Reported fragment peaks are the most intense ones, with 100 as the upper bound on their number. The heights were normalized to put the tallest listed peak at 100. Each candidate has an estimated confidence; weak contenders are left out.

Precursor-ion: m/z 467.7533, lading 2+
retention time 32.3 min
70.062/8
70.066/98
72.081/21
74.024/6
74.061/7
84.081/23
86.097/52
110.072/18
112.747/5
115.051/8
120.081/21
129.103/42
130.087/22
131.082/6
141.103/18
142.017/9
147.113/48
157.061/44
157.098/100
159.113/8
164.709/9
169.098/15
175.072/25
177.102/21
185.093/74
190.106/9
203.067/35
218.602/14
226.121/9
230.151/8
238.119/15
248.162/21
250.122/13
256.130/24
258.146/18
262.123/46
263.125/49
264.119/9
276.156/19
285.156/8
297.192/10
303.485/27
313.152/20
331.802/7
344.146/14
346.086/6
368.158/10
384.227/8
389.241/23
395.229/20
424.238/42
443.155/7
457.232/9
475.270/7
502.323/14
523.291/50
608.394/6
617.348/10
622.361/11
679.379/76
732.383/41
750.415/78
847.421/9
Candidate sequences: {"SPAGVGAFTK": "firm"}
Monoisotopic mass: 933.4920 Da; Error: +0.1 ppm; Share of listed intensity explained: 58%; Bond coverage: 8 of 9; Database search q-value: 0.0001; Protein: Small ribosomal subunit protein eS19B (RpS19b, Q7KS38); Location: 68-77
Assignments: y1 = 147.113, y2 = 248.162, y3 = 395.229, y5 = 523.291, y6 = 622.361, y7 = 679.379, y8 = 750.415, y9^2 = 424.238, b2 = 185.093, b3 = 256.130, b4 = 313.152, y1-18 = 129.103, y1-17 = 130.087, y2-18 = 230.151, b3-18 = 238.119, a2 = 157.098, a4 = 285.156, int(PA-28) = 141.103, int(PA) = 169.098, int(PAG) = 226.121, immonium P = 70.066, immonium V = 72.081, immonium T = 74.061, immonium K-17 = 84.081, immonium F = 120.081

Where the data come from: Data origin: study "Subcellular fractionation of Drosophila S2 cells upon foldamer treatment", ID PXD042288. Sample organism: Drosophila melanogaster. Protease: trypsin. Measured on Q Exactive HF (HCD).